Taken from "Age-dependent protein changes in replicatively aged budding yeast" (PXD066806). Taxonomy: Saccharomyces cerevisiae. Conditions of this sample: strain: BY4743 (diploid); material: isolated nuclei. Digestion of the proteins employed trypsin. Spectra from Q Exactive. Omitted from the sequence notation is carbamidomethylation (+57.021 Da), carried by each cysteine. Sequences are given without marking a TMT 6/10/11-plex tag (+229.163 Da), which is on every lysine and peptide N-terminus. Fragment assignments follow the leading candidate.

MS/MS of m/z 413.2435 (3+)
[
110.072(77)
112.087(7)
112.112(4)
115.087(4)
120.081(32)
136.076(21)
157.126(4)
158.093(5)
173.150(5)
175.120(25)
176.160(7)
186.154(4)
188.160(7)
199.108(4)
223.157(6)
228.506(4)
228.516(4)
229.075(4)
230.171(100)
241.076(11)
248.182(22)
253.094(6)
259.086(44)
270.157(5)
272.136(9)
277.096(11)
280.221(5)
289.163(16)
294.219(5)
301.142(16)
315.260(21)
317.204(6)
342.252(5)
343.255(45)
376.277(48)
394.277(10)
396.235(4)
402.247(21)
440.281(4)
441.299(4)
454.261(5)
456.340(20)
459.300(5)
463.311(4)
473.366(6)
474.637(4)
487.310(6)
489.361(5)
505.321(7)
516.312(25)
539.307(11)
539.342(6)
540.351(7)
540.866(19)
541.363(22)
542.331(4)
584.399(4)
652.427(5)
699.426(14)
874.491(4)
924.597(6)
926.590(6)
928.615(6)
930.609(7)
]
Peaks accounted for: 110.072 Imm-H; 112.087 Imm-R-17; 158.093 y1-17; 175.120 y1; 230.171 intact tag; 270.157 y4^2; 272.136 y2-17; 289.163 y2; 315.260 a1; 343.255 b1; 402.247 y3; 456.340 b2; 539.307 y4; 584.399 b3; 699.426 b4
Ranking: {"LLQDHINR": "very strong, 99%"}
Modified residues: only the fixed ones
Calculated monoisotopic mass: 1236.7142 Da
Cleavages seen: 7 of 7
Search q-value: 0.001
Taxon: Saccharomyces cerevisiae